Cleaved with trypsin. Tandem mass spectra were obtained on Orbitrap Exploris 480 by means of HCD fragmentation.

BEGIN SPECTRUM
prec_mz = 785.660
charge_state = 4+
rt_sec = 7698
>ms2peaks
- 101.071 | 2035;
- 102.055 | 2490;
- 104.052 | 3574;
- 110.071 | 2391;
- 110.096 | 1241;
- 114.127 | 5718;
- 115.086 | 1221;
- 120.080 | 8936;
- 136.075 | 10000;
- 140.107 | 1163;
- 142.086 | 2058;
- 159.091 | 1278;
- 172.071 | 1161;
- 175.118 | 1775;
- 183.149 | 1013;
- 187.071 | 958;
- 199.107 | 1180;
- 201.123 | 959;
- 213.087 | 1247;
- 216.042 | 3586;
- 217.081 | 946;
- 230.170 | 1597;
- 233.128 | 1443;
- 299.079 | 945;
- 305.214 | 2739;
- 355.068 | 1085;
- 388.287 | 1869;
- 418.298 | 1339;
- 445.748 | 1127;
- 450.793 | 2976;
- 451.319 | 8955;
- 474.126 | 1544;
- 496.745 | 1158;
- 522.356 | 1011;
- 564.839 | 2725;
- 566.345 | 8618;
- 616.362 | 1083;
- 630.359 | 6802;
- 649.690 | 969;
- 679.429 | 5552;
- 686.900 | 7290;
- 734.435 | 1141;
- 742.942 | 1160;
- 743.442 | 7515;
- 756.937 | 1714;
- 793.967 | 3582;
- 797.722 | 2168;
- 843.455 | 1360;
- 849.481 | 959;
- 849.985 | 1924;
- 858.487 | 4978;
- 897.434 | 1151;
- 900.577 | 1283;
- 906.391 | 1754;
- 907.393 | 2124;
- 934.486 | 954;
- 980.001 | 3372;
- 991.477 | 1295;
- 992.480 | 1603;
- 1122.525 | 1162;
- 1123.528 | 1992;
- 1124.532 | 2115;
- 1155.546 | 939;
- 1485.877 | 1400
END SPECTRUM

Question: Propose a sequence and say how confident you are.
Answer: (+304.21)-YK(+304.21)PMMIITEY(+79.97)MENGALDK(+304.21)
Certainty: 0.99

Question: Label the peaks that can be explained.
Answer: 102.055 Imm-E; 104.052 Imm-M; 136.075 Imm-Y; 172.071 internal-NG; 216.042 Imm-Y(ph); 305.214 whole tag; 450.793 b2++; 451.319 y1; 474.126 internal-TEY(+79.97); 564.839 b4++; 566.345 y2; 630.359 b5++; 679.429 y3; 686.900 b6++; 734.435 b7-H2O++; 743.442 b7++; 793.967 b8++; 849.481 b9-H2O++; 849.985 b9-H2O++ 13C; 858.487 b9++; 900.577 b2; 980.001 b10++; 1485.877 b7

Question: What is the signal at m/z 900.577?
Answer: The peak at m/z 900.577 comes from b2, that is, the first 2 residues (YK), charge 1+.

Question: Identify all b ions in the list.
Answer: b2, b4, b5, b6, b7, b8, b9 and b10.